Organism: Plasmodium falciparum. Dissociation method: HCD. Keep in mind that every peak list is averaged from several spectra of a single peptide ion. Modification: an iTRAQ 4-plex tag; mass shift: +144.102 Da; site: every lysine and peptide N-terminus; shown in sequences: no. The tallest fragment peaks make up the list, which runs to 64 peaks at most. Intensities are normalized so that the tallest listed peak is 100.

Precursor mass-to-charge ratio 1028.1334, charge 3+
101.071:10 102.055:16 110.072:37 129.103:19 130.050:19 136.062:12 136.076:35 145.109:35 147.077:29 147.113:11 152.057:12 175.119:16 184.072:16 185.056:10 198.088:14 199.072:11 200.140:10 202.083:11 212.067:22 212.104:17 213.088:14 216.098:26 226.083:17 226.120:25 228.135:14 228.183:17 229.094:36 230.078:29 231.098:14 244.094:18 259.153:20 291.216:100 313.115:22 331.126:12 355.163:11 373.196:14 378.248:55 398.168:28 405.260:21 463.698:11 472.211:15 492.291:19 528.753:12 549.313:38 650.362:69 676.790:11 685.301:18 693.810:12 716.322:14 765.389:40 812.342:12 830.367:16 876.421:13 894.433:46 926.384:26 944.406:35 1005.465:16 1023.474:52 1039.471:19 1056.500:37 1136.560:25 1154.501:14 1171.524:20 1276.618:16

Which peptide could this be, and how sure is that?
- NNNNNNNIDNTELNGM(ox)IEEDTGNSK, confident, 99%

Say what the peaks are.
* 102.06 = immonium E
* 145.11 = whole tag
* 184.07 = NS-18 internal
* 198.09 = NT-18 internal
* 200.14 = NI-28 internal
* 202.08 = NS internal
* 213.09 = TE-18 internal
* 216.10 = NT internal
* 228.14 = NI internal
* 229.09 = NN internal
* 230.08 = DN internal
* 231.10 = TE internal
* 259.15 = b(1)
* 291.22 = y(1)
* 313.12 = DNT-18 internal
* 331.13 = DNT internal
* 373.20 = b(2)
* 378.25 = y(2)
* 492.29 = y(3)
* 549.31 = y(4)
* 650.36 = y(5)
* 765.39 = y(6)
* 812.34 = b(6)-17
* 876.42 = y(7)-18
* 894.43 = y(7)
* 926.38 = b(7)-17
* 1005.47 = y(8)-18
* 1023.47 = y(8)
* 1039.47 = b(8)-17
* 1056.50 = b(8)
* 1136.56 = y(9)
* 1154.50 = b(9)-17
* 1171.52 = b(9)
* 1276.62 = y(11)-64

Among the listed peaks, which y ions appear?
y1, y2, y3, y4, y5, y6, y7, y8 and y9.